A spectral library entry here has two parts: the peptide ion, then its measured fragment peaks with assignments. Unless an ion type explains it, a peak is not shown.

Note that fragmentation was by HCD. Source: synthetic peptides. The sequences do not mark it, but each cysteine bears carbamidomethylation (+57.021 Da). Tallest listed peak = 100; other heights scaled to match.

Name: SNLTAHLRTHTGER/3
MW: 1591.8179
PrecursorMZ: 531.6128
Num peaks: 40
110.07 4 H immonium
159.08 1 int TG
174.09 4 a2
175.12 8 y1
184.07 1 b2-H2O
185.06 5 b2-NH3
200.14 3 int NL-CO
202.08 40 b2
215.14 1 int LT
228.13 1 int NL
298.14 2 b3-NH3
315.17 6 b3
361.18 1 y3
398.20 2 b4-H2O
399.19 4 b4-NH3
416.21 2 b4
423.24 1 int LTAH
426.89 6 y11^3+
428.72 5 y7^2+
464.59 10 y12^3+
485.26 12 y8^2+
502.60 4 y13^3+
525.61 5 prec-H2O^3+
525.94 25 prec-NH3^3+
545.29 4 y9-NH3^2+
553.79 25 y9^2+
580.31 3 y10-H2O^2+
580.81 4 y10-H2O^2+ isotope
589.31 54 y10^2+
599.29 2 y5
630.83 7 y11-H2O^2+
631.33 8 y11-NH3^2+
639.84 100 y11^2+
687.38 7 y12-H2O^2+
687.87 9 y12-NH3^2+
696.38 63 y12^2+
700.34 3 y6
744.88 3 y13-NH3^2+
753.41 5 y13^2+
952.50 1 y8-NH3
Match probability: 0.99

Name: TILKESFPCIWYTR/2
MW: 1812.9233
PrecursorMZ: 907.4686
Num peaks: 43
175.12 4 y1
187.14 19 a2
215.14 37 b2
240.13 2 int KE-H2O
242.19 34 int LK
258.14 2 int KE
276.17 5 y2
328.22 15 b3
345.18 1 int KES
353.22 2 int LKE-H2O
371.23 4 int LKE
439.23 11 y3
456.32 6 b4
458.26 2 int LKES
492.25 6 int KESF
498.24 1 y7^2+
557.37 2 a5
567.35 10 b5-H2O
585.36 27 b5
608.29 1 y4-NH3
625.31 15 y4
654.38 3 b6-H2O
672.39 13 b6
734.86 1 y11-H2O^2+
735.35 1 y11-NH3^2+
738.39 3 y5
743.86 57 y11^2+
800.40 65 y12^2+
801.45 12 b7-H2O
819.46 22 b7
856.95 3 y13^2+
898.46 23 prec-H2O^2+
978.45 1 y7-NH3
995.48 100 y7
1142.55 29 y8
1189.63 4 b10
1211.56 1 y9-H2O
1229.58 59 y9
1340.61 4 y10-H2O
1358.62 70 y10
1375.71 2 b11
1486.72 20 y11
1599.81 10 y12
Match probability: 0.99

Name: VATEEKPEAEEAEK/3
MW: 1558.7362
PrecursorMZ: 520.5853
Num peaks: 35
102.05 7 E immonium
129.10 100 y1-H2O
130.09 11 y1-NH3
143.12 27 a2
147.11 15 y1
171.11 18 b2
258.14 13 y2-H2O
276.15 4 y2
298.14 5 int PEA
330.13 3 int EAE
342.13 2 int TEE-H2O
347.19 7 y3
360.14 4 int TEE
427.18 5 int PEAE
451.71 6 y8^2+
458.22 3 y4-H2O
459.17 2 int EAEE
476.24 5 y4
515.76 6 y9^2+
556.22 7 int PEAEE
571.27 3 y10-H2O^2+
580.28 4 y10^2+
605.28 4 y5
635.79 5 y11-H2O^2+
636.29 6 y11-H2O^2+ isotope
676.31 8 y6
686.33 3 y12-H2O^2+
695.32 7 y12^2+
721.83 3 y13-H2O^2+
730.84 6 y13^2+
805.36 4 y7
884.39 7 y8-H2O
902.41 56 y8
1030.51 6 y9
1159.56 5 y10
Match probability: 0.99

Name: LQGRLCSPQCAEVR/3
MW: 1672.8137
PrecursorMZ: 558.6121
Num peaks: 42
133.04 8 C(cam) immonium
158.09 3 y1-NH3
175.12 18 y1
185.09 3 int SP
198.12 3 int PQ-CO
214.15 3 a2
225.12 10 b2-NH3
226.12 14 int PQ
242.15 16 b2
257.16 3 y2-NH3
274.19 17 y2
317.65 5 y5^2+
361.12 3 int CAE
364.70 3 b6^2+
372.68 3 y6-H2O^2+
403.23 11 y3
408.22 7 b7^2+
421.70 11 y7-NH3^2+
430.21 28 y7^2+
455.27 4 b4
456.74 4 b8^2+
474.27 28 y4
487.24 4 int GRLC
520.77 3 b9^2+
521.27 3 b9^2+ isotope
552.93 5 prec-NH3^3+
634.30 70 y5
707.84 4 y12-H2O^2+
708.33 24 y12-NH3^2+
716.84 100 y12^2+
728.39 6 b6
745.33 17 y6-NH3
762.36 20 y6
771.86 5 y13-H2O^2+
772.36 32 y13-NH3^2+
780.87 62 y13^2+
787.42 22 a7
797.41 12 b7-H2O
815.42 31 b7
859.41 28 y7
946.44 6 y8
1040.54 8 b9
Match probability: 0.99

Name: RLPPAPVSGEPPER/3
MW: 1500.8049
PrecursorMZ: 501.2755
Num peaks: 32
145.06 3 int SG
159.08 3 int GE-CO
169.13 9 int PV-CO
175.12 7 y1
184.13 3 b3^2+
187.07 2 int GE
197.13 6 int PV
232.65 4 b4^2+
249.64 14 y4^2+
268.17 3 b5^2+
270.19 3 b2
274.10 4 int SGE
284.16 8 int PVS
316.70 24 b6^2+
366.23 3 b7^2+
401.21 5 y3
409.75 3 b8^2+
470.22 4 int PVSGE
475.24 6 y9-H2O^2+
481.24 3 y4-NH3
484.25 16 y9^2+
498.27 56 y4
507.34 9 a5
535.34 100 b5
627.31 5 y5
684.33 20 y6
731.46 11 b7
771.36 53 y7
870.43 9 y8
875.51 3 b9
967.49 4 y9
1004.55 4 b10
Match probability: 0.99

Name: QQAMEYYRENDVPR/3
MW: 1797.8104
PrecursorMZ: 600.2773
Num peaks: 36
136.08 46 Y immonium
175.09 5 int AM-CO
175.12 12 y1
203.09 3 int AM
233.09 2 int ME-CO
239.11 13 b2-H2O
240.10 34 b2-NH3
255.14 11 y2-NH3
257.12 5 b2
261.09 4 int ME
272.17 13 y2
310.15 4 b3-H2O
311.13 37 b3-NH3
328.16 2 b3
332.13 3 int AME
371.24 54 y3
442.18 3 b4-NH3
443.23 6 y7^2+
486.27 3 y4
524.76 15 y8^2+
570.23 5 b5-H2O
591.75 9 b9-NH3^2+
594.27 100 prec-H2O^3+
597.78 3 y9-NH3^2+
606.29 49 y9^2+
661.81 11 y10-H2O^2+
670.81 56 y10^2+
705.79 19 b11-H2O^2+
729.35 5 y6
733.30 2 b6-H2O
736.33 39 y11^2+
762.85 2 y12-H2O^2+
763.35 5 y12-NH3^2+
771.85 73 y12^2+
827.37 6 y13-NH3^2+
868.43 2 y7-NH3
Match probability: 0.99